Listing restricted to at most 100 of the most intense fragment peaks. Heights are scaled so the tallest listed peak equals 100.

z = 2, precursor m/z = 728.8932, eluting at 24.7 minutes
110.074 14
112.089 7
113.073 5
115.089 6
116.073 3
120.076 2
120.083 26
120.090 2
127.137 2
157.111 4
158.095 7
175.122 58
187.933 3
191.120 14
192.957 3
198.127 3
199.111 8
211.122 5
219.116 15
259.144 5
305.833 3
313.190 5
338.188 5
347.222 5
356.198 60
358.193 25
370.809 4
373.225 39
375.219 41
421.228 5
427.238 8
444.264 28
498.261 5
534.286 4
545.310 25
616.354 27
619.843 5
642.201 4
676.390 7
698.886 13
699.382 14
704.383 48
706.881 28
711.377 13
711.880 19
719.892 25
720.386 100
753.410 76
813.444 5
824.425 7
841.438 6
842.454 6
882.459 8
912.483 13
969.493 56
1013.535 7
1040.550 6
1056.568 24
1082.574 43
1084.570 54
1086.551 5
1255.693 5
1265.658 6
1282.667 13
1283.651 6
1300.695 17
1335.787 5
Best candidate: FARLSEHATAPTR 99%
Error: +9.3 ppm
Protein: Deoxyuridine 5'-triphosphate nucleotidohydrolase, mitochondrial (DUT, P33316)
Position in protein: 116-128
Protein's organism: Homo sapiens
Measured neutral mass: 1455.772 Da
Order taken from the database: F1-A2, P11-T12
Marked peaks: 110.074 is imm. H, 112.089 is imm. R-NH3, 120.083 is imm. F, 157.111 is y1-H2O, 158.095 is y1-NH3, 175.122 is y1, 191.120 is a2, 199.111 is int. PT, 219.116 is b2, 259.144 is y2-NH3, 347.222 is a3, 356.198 is y3-NH3, 358.193 is b3-NH3, 373.225 is y3, 375.219 is b3, 421.228 is b7++, 427.238 is y4-NH3, 444.264 is y4, 498.261 is b9-H2O++, 545.310 is y5, 616.354 is y6, 619.843 is y11++, 676.390 is a6, 704.383 is b6, 719.892 is precursor-H2O++, 720.386 is precursor-NH3++, 753.410 is y7, 813.444 is a7, 824.425 is b7-NH3, 841.438 is b7, 882.459 is y8, 912.483 is b8, 969.493 is y9, 1013.535 is b9, 1056.568 is a10, 1082.574 is y10, 1084.570 is b10, 1265.658 is b12-NH3, 1282.667 is b12

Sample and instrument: organism=Homo sapiens. Digestion enzyme: trypsin. The fragments were produced by HCD.